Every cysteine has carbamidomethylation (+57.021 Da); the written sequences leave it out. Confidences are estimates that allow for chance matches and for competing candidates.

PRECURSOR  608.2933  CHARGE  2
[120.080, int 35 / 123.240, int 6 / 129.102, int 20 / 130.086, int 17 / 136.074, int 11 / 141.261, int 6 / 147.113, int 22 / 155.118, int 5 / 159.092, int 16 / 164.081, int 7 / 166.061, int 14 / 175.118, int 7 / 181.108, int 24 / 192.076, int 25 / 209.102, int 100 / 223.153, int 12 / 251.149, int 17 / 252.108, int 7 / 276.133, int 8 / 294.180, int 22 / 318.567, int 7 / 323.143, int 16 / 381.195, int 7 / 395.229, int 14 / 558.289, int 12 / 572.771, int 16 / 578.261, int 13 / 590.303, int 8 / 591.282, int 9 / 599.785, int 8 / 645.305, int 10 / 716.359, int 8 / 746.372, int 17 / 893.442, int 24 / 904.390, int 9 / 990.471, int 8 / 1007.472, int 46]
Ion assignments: 147.113 y1 +K, 294.180 y2 +F, 395.229 y3 +T, 558.289 y4 +Y, 746.372 y6 +TS, 893.442 y7 +F, 1007.472 y8 +N, 572.771 y9++ +H, 209.102 b2 +AH, 323.143 b3 +N, 129.102 y1-H2O, 130.086 y1-NH3, 990.471 y8-NH3, 904.390 b8-H2O, 181.108 a2, 599.785 parent-NH3++, 252.108 HN internal, 120.080 F immonium, 136.074 Y immonium
Peptide candidates:
1. AHNFTSYTFK (99%)
Modifications: none | Precursor error: +0.0 ppm | Bonds covered: 8 of 9 | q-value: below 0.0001 | Source protein: Chimerin 2 (chin-1, Q965N4) | Taxon: Caenorhabditis elegans

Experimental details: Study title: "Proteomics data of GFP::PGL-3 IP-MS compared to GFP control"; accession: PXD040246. Species: Caenorhabditis elegans. Experimental condition: material: embryos; treatment: heat stress (26 °C); extract: GFP-Trap immunoprecipitation. The proteins had been digested by trypsin. Data were collected with HCD fragmentation on Orbitrap Exploris 480.